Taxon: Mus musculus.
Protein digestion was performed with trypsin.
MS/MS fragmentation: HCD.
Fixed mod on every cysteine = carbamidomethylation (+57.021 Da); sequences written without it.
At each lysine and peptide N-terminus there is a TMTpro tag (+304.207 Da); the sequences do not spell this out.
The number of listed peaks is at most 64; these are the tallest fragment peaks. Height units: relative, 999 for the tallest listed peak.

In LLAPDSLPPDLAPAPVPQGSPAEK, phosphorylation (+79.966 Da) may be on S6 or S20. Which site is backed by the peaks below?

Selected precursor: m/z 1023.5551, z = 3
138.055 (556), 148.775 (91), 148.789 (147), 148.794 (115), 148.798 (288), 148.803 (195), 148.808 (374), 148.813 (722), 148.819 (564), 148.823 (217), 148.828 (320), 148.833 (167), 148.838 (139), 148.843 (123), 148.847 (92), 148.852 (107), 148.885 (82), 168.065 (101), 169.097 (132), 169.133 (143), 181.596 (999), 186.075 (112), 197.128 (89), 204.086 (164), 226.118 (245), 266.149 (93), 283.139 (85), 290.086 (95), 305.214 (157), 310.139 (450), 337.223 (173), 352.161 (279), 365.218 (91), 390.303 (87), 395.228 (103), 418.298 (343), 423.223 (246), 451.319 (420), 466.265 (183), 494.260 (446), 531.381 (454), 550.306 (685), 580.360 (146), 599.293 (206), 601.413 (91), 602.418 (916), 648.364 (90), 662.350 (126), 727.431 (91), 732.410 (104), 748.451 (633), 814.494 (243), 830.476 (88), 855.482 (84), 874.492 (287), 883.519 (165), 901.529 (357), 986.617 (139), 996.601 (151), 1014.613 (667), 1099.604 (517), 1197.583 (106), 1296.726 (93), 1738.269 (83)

The modification is on S20: LLAPDSLPPDLAPAPVPQGS(+79.97)PAEK. Ion(s) y8²⁺ at 599.293, b6 at 901.529 and b7 at 1014.613: match for S20, no match for S6.

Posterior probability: 0.99
Peak identities:
- 169.10: AP internal
- 169.13: PV-CO internal
- 197.13: PV internal
- 226.12: PQ internal
- 266.15: PAP internal
- 283.14: PQG internal
- 305.21: intact tag
- 310.14: PPD internal
- 365.22: PAPV internal
- 390.30: a1
- 395.23: SLPP internal
- 418.30: b1
- 423.22: LPPD internal
- 451.32: y1
- 494.26: PPDLA internal
- 531.38: b2
- 550.31: y8-H3PO4²⁺
- 580.36: y2
- 599.29: y8²⁺
- 602.42: b3
- 648.36: y10-H3PO4²⁺
- 732.41: y12-H3PO4²⁺
- 748.45: y4
- 814.49: b5
- 874.49: y6-H3PO4
- 883.52: b6-H2O
- 901.53: b6
- 986.62: a7
- 996.60: b7-H2O
- 1014.61: b7
- 1099.60: y8-H3PO4
- 1197.58: y8